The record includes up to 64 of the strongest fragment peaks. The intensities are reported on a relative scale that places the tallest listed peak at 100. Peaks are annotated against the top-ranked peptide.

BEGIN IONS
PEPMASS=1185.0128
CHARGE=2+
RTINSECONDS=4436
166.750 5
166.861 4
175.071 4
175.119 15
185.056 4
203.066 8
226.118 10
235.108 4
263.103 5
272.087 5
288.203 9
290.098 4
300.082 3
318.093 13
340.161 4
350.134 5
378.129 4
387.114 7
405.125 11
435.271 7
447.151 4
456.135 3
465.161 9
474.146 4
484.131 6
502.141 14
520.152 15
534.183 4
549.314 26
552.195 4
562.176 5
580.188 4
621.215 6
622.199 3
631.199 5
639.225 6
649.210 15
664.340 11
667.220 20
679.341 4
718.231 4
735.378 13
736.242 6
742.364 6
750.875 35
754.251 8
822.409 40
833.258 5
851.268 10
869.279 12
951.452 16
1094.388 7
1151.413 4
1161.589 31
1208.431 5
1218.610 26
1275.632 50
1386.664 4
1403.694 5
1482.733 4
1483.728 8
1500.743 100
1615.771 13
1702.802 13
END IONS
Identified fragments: 175.12 (y1 +R); 288.20 (y2 +L); 435.27 (y3 +F); 549.31 (y4 +N); 664.34 (y5 +D); 735.38 (y6 +A); 822.41 (y7 +S); 951.45 (y8 +E); 1161.59 (y10 +PL); 1218.61 (y11 +G); 1275.63 (y12 +G); 1403.69 (y13 +Q); 1500.74 (y14 +P); 750.88 (y14²⁺); 1615.77 (y15 +D); 1702.80 (y16 +S); 203.07 (b2 +DS); 290.10 (b3 +S); 405.13 (b4 +D); 520.15 (b5 +D); 667.22 (b6 +F); 754.25 (b7 +S); 869.28 (b8 +D); 1094.39 (b10 +PQ); 1151.41 (b11 +G); 1208.43 (b12 +G); 1386.66 (y13-NH3); 1482.73 (y14-H2O); 1483.73 (y14-NH3); 742.36 (y14-NH3²⁺); 185.06 (b2-H2O); 272.09 (b3-H2O); 387.11 (b4-H2O); 502.14 (b5-H2O); 649.21 (b6-H2O); 736.24 (b7-H2O); 851.27 (b8-H2O); 175.07 (a2); 639.23 (a6); 226.12 (PQ internal); 235.11 (FS internal); 263.10 (DF internal); 300.08 (SDD-H2O internal); 318.09 (SDD internal); 340.16 (PQGG internal); 350.13 (DFS internal); 378.13 (DDF internal); 465.16 (SDDF internal)
Putative IDs:
- DSSDDFSDPQGGPLESADNFLR (confidence 99%)
Elemental formula: C99H145N27O41
Monoisotopic mass: 2368.0091 Da
Precursor error: +0.8 ppm
Protein: Uncharacterized protein (PLOB_00033580, A0ABN8NZN7)
Stretches of unproven order: D1-S2, P13-L14

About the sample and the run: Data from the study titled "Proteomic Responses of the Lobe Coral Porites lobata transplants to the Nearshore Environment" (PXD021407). Source species: Porites lobata. Experimental condition: material: coral fragment; extract: host S9 post-mitochondrial protein fraction, tryptic digest. Proteins were proteolysed with trypsin. The instrument in this experiment was Q Exactive; ions were fragmented by HCD.